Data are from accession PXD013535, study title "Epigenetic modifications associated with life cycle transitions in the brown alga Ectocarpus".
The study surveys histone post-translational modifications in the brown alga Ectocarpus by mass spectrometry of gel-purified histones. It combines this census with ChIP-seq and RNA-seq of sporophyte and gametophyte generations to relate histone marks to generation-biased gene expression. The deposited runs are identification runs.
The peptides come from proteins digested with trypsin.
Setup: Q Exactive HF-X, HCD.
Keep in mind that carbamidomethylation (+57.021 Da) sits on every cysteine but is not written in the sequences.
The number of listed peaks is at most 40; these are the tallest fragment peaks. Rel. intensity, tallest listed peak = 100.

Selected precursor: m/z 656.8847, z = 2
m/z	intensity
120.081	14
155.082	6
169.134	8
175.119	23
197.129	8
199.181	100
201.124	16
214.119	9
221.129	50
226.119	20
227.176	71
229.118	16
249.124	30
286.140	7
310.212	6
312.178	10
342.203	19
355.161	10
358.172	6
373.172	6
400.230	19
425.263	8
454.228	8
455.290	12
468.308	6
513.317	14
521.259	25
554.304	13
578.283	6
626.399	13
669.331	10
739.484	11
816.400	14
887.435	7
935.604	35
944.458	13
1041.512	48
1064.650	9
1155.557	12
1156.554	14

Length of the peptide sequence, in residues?
It contains 12 residues.

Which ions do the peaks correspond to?
y1: 175.12
y4: 400.23
y5: 513.32
y6: 626.40
y7: 739.48
y9: 935.60
y9++: 468.31
y10: 1064.65
b2: 249.12
a2: 221.13
int. GPA: 226.12
int. PVL: 310.21
imm(F): 120.08

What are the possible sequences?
{"TFEPVLLLGPAR": "99%"}
Apparently also in the isolation window: LLLDIGSVNPGAFDEIHR/3 at m/z 656.02, with b2 227.18, y2 312.18, y3 425.26, b4 455.29, y4 554.30, y5 669.33, y6 816.40, y7 887.44, y8 944.46, y9 1041.51, y10 1155.56